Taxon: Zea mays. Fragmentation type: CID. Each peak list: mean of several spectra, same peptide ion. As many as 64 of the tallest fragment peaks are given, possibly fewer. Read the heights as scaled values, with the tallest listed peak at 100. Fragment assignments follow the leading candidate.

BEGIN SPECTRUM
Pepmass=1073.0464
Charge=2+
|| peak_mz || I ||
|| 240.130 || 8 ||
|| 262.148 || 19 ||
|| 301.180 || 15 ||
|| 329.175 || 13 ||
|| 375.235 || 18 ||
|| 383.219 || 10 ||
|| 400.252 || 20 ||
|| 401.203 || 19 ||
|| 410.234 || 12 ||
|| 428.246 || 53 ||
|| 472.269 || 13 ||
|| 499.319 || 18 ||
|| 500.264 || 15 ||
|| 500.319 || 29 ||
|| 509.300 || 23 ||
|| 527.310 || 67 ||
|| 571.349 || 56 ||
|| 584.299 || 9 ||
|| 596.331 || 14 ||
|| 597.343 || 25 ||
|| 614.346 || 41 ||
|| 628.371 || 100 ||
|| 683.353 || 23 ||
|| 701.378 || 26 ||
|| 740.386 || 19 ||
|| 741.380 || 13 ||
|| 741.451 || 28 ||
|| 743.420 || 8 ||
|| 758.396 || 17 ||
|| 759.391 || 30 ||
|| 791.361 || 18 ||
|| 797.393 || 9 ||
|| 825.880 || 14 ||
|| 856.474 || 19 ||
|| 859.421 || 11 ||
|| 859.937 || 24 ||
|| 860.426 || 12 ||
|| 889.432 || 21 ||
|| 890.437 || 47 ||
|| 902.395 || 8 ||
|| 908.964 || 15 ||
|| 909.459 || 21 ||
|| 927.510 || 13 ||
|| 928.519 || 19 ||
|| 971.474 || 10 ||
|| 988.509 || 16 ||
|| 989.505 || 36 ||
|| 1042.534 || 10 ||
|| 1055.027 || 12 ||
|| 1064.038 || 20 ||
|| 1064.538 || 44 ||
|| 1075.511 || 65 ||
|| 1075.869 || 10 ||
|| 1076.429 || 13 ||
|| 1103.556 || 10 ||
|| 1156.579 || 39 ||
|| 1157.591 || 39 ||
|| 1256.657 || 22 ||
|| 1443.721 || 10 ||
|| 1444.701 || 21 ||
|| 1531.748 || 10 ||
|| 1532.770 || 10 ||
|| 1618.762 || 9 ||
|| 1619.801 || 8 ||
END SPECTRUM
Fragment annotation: [(262.148, "y(2)"), (375.235, "y(3)"), (571.349, "y(5)"), (628.371, "y(6)"), (741.451, "y(7)"), (856.474, "y(8)"), (927.510, "y(9)"), (1042.534, "y(10)"), (1157.591, "y(11)"), (1256.657, "y(12)"), (1444.701, "y(14)"), (1531.748, "y(15)"), (1618.762, "y(16)"), (859.421, "y(17)²⁺"), (908.964, "y(18)²⁺"), (329.175, "b(4)"), (428.246, "b(5)"), (527.310, "b(6)"), (614.346, "b(7)"), (701.378, "b(8)"), (758.396, "b(9)"), (889.432, "b(10)"), (988.509, "b(11)"), (1103.556, "b(12)"), (410.234, "b(5)-H2O"), (509.300, "b(6)-H2O"), (596.331, "b(7)-H2O"), (683.353, "b(8)-H2O"), (740.386, "b(9)-H2O"), (301.180, "a(4)"), (400.252, "a(5)"), (499.319, "a(6)"), (1064.038, "p-H2O²⁺"), (1064.538, "p-NH3²⁺"), (741.380, "b(9)-H2O iso1"), (909.459, "y(18)²⁺ iso1"), (1532.770, "y(15) iso1")]
First choice: ASGLVVSSGMVN(deam)DADLGPVISR
Probability correct: 99%
Other candidates: none
Mods: deamidation on N12
Backbone bonds with an ion: 16 of 21